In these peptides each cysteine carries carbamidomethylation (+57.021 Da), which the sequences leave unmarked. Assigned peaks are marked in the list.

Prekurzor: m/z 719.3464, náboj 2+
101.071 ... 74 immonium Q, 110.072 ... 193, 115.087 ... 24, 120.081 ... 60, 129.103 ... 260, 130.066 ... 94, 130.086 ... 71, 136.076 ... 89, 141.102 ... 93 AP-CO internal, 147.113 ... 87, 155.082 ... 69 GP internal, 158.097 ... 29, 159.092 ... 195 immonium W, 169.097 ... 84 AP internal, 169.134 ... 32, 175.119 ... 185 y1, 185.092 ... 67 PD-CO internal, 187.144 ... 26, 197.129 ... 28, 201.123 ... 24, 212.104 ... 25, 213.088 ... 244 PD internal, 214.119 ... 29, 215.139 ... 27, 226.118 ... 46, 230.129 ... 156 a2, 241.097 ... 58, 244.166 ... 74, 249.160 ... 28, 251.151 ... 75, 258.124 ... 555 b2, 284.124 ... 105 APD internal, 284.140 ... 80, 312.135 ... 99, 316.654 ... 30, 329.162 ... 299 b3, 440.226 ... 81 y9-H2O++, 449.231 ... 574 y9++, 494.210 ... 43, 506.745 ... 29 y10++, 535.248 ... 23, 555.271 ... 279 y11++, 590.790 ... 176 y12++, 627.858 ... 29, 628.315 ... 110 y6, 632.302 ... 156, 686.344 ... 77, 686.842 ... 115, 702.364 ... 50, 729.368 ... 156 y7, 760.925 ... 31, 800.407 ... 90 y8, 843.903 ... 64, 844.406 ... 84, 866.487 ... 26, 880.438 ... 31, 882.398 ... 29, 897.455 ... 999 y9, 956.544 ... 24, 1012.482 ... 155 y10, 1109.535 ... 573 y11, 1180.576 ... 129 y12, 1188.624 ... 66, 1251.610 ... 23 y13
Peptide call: WAAPDPATGQNGPR
Chance of being right: 0.99
Alternatives: none in contention
Mods: none
Elemental formula: C62H92N20O20
Theoretical neutral mass: 1436.6797 Da
Precursor neutral mass: 1436.678 Da

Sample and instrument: The biological material was derived from Homo sapiens. Experimental condition: material: bladder tissue; method: LC-MS/MS, Q Exactive HF. Precursor fragmentation: HCD.